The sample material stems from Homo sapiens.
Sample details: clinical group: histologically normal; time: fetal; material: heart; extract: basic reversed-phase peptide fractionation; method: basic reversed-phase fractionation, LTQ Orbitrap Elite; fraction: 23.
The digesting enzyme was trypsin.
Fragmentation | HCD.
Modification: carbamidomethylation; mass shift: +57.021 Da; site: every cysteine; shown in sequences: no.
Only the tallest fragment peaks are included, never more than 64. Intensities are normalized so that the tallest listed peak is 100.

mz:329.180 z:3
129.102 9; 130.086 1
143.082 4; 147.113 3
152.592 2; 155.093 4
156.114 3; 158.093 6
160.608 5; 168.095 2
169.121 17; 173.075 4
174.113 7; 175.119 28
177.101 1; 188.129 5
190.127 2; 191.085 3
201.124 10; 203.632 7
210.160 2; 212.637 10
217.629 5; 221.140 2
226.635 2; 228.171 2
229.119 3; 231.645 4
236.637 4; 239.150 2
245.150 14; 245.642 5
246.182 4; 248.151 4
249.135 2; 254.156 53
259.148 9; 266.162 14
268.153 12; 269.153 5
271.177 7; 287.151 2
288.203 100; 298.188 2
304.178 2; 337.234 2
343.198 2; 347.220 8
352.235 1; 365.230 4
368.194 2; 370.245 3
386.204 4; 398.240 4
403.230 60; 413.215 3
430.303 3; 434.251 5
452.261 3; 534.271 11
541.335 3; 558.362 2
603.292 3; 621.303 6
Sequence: HKVSMDLR (prob. 0.99)
PTMs: none
Calculated monoisotopic mass: 984.5175 Da
Intensity explained: 57%
Cleavages seen: 6 of 7
From protein: Troponin I, slow skeletal muscle (TNNI1, P19237)
Residues: 132-139
Species: Homo sapiens
Observed mass: 984.518 Da
Explained peaks:
* 175.119 = y1
* 288.203 = y2
* 403.230 = y3
* 534.271 = y4
* 621.303 = y5
* 266.162 = b2
* 365.230 = b3
* 452.261 = b4
* 226.635 = b4++
* 158.093 = y1-NH3
* 271.177 = y2-NH3
* 386.204 = y3-NH3
* 603.292 = y5-H2O
* 248.151 = b2-H2O
* 249.135 = b2-NH3
* 347.220 = b3-H2O
* 174.113 = b3-H2O++
* 434.251 = b4-H2O
* 217.629 = b4-H2O++
* 337.234 = a3
* 201.124 = int DL-CO
* 228.171 = int KV
* 229.119 = int DL